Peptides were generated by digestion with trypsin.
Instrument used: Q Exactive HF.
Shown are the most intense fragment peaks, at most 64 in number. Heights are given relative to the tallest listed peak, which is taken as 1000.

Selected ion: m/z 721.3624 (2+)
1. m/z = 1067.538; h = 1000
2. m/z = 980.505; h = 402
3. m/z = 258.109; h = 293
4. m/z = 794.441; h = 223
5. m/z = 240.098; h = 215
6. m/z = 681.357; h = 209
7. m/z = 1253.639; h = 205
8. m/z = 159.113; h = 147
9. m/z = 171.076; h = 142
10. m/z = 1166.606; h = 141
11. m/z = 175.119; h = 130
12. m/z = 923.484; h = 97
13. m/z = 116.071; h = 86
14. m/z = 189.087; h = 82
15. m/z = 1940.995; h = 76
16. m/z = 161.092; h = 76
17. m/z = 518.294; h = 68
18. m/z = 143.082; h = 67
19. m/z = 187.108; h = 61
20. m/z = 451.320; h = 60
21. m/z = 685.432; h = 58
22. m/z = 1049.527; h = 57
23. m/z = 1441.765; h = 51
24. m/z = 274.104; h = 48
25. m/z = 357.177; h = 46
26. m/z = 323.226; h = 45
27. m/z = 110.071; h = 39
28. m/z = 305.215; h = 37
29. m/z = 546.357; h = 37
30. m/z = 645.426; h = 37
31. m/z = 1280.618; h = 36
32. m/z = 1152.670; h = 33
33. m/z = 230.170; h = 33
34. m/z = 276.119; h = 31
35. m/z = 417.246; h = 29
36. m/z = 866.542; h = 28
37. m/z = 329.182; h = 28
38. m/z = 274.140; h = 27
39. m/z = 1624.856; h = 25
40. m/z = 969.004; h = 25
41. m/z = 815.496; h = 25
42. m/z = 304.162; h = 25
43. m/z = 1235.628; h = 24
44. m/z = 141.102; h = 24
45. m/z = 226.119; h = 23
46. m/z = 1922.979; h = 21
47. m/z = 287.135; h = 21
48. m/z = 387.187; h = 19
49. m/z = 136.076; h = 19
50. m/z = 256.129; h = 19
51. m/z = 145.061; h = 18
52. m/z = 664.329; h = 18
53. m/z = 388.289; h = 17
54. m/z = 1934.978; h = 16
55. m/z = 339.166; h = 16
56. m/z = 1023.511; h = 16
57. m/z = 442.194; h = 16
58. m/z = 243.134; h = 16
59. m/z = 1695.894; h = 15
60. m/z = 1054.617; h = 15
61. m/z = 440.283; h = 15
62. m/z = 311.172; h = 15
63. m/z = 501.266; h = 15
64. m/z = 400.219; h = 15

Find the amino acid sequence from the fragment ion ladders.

A precursor at m/z 721.3624 with charge 2+ means a neutral mass of 1440.710 Da.

y ions in order from the C-terminus, measured from water plus a proton (19.018):
y1 175.119: +156.101 = R
y2 304.162: +129.043 = E
y3 417.246: +113.084 = L/I
y4 518.294: +101.048 = T
y5 681.357: +163.063 = Y
y6 794.441: +113.084 = L/I
y7 923.484: +129.043 = E
y8 980.505: +57.021 = G
y9 1067.538: +87.033 = S
y10 1166.606: +99.068 = V
y11 1253.639: +87.033 = S
Step from the final y ion to the whole peptide (MH+): 188.08 = maybe G + M, or S + T; order not shown

b ions: N-terminus first, starting mass one proton (1.007):
b2 189.087: +188.080 = maybe G + M, or S + T; order not shown
b3 276.119: +87.032 = S

What the steps support is <188.080>SVSGELYTLER; they leave the rest open. Mass does not tell L from I, so L stands for either.

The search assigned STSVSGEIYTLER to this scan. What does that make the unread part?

Gap 188.080 -> ST (188.080)
Whole peptide: calculated 1440.710 Da, measured 1440.710.

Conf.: 99%
Assignments:
imm Y: 136.076
int SG: 145.061
int SV-CO: 159.113
a2: 161.092
b2-H2O: 171.076
y1: 175.119
int SV: 187.108
b2: 189.087
int EI: 243.134
int SVS-H2O: 256.129
b3-H2O: 258.109
int SGE: 274.104
int SVS: 274.140
b3: 276.119
y2-NH3: 287.135
y2: 304.162
b4-H2O: 357.177
int SGEI: 387.187
y3-NH3: 400.219
y3: 417.246
y4-NH3: 501.266
y4: 518.294
y5-NH3: 664.329
y5: 681.357
y6: 794.441
y7: 923.484
y8: 980.505
y9-H2O: 1049.527
y9: 1067.538
y10: 1166.606
y11-H2O: 1235.628
y11: 1253.639